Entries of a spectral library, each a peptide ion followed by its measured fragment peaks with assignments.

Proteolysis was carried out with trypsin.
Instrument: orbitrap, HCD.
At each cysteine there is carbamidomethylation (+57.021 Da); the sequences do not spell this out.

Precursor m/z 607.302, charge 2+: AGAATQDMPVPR
601.318 (int. 999)
729.415 (int. 673)
252.134 (int. 601)
956.539 (int. 587)
129.102 (int. 520)
842.517 (int. 470)
262.140 (int. 442)
372.189 (int. 359) b5
528.307 (int. 346)
240.134 (int. 343)
943.460 (int. 340) y8
468.299 (int. 315) y4
743.445 (int. 288)
159.076 (int. 283)
478.773 (int. 265)
714.361 (int. 253) y6
147.113 (int. 251)
599.333 (int. 248) y5
200.103 (int. 243) b3
571.828 (int. 232)
598.336 (int. 221)
494.262 (int. 217)
338.207 (int. 192)
214.119 (int. 178)
354.178 (int. 177) b5-18
130.087 (int. 171)
356.218 (int. 166)
272.172 (int. 146) y2
226.455 (int. 145)
583.308 (int. 144)
485.272 (int. 143)
939.516 (int. 141)
457.280 (int. 138)
155.082 (int. 133)
470.261 (int. 128)
455.215 (int. 128)
294.144 (int. 123)
301.151 (int. 120)
373.174 (int. 116)
269.187 (int. 116)
200.140 (int. 114)
339.164 (int. 112)
498.749 (int. 112) y9-18^2+
843.464 (int. 111)
154.160 (int. 108)
952.542 (int. 107)
255.144 (int. 107) y2-17
571.329 (int. 105)
225.124 (int. 99)
159.113 (int. 98)
1055.618 (int. 98)
131.081 (int. 98)
672.408 (int. 98)
711.404 (int. 97)
186.124 (int. 94)
251.176 (int. 93)
185.166 (int. 90)
226.119 (int. 90)
241.191 (int. 87)
169.097 (int. 87)
407.233 (int. 87)
1067.570 (int. 83)
187.108 (int. 81)
504.268 (int. 80)
Probability: 99%

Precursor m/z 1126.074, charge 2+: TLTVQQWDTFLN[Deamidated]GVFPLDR
500.282 (int. 999) y4
1580.781 (int. 968) y13
918.465 (int. 958) y8
803.434 (int. 846) y7
1394.699 (int. 768) y12
706.373 (int. 686)
226.474 (int. 629)
1031.547 (int. 612) y9
647.350 (int. 610) y5
1279.657 (int. 567) y11
298.177 (int. 566) b3-18
1708.850 (int. 535) y14
1178.609 (int. 494) y10
226.442 (int. 465)
257.125 (int. 397) internal QQ
1407.654 (int. 396)
159.091 (int. 366) Imm-W
316.188 (int. 351) b3
215.139 (int. 326) b2
201.124 (int. 315) internal TV
397.242 (int. 309) b4-18
147.113 (int. 308)
175.120 (int. 308) y1
1395.667 (int. 269)
1117.550 (int. 267) precursor-17^2+
300.169 (int. 254)
187.144 (int. 249) a2
1581.745 (int. 247)
821.398 (int. 243)
147.077 (int. 242)
525.292 (int. 225)
214.083 (int. 222)
1709.813 (int. 211)
186.089 (int. 208)
1819.807 (int. 207)
1691.809 (int. 207) y14-17
133.061 (int. 206)
409.210 (int. 194)
1280.684 (int. 191)
383.209 (int. 184)
984.523 (int. 184)
909.947 (int. 173) y15-18^2+
141.102 (int. 173)
346.205 (int. 173)
839.424 (int. 171)
143.117 (int. 163)
921.460 (int. 161)
415.259 (int. 158) b4
157.061 (int. 157)
401.218 (int. 156) internal GVFP
136.076 (int. 154)
781.387 (int. 148)
176.374 (int. 136)
Probability: 99%